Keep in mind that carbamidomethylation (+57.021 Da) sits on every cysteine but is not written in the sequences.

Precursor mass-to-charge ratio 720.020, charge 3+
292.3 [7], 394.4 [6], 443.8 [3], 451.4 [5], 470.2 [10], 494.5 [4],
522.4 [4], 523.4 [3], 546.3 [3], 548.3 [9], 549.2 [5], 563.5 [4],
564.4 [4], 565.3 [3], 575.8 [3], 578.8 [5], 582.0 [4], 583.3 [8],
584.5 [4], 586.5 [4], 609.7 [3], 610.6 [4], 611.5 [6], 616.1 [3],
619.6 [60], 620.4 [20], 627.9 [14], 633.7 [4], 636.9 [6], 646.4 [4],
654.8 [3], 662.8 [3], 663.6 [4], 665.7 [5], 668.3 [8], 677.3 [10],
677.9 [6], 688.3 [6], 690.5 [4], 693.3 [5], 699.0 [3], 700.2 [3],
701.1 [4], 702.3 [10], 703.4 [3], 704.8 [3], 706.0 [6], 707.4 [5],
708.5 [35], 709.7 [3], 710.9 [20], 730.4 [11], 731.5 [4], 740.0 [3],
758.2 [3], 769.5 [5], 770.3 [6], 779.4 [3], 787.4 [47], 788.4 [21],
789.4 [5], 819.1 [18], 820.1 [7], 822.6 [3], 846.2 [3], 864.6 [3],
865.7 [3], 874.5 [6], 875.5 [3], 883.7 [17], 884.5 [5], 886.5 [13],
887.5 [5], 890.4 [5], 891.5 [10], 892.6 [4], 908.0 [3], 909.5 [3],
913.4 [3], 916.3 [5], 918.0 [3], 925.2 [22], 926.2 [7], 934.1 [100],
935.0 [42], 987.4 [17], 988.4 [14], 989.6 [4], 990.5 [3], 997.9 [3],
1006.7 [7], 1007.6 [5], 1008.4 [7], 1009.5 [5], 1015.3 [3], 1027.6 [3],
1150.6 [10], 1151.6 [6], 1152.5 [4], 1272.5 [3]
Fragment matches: 934.1 [y17^2]; 787.4 [y7]; 708.5 [b6]; 819.1 [y15^2]; 883.7 [y16^2]; 987.4 [y9]; 627.9 [b11-H2O^2]; 886.5 [y8]; 730.4 [y6]; 891.5 [b8-H2O]; 1150.6 [y10]; 470.2 [y4]; 677.3 [b12-H2O^2]; 583.3 [y5]; 1151.6 [y10 13C]; 887.5 [y8 13C]; 731.5 [y6 13C]; 892.6 [b8-H2O 13C]; 522.4 [b4]; 575.8 [y10^2]; 909.5 [b8]; 1272.5 [b11]
Plausible peptides:
1. YKTEGESNVYTVGFIGEHK (0.99)
PTMs: none
Chemical formula: C97H144N24O32
Backbone bonds with an ion: 12 of 18
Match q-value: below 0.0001
Neutral mass: 2157.038 Da
Residues the ladder does not order: Y1-K2, G5-E6, S7-N8, G16-K19

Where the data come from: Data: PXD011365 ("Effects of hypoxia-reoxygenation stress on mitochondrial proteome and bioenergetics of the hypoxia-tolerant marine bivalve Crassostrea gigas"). Biological source: Magallana gigas. Digestion enzyme: trypsin. Expect fragment mass errors of up to 0.5 m/z.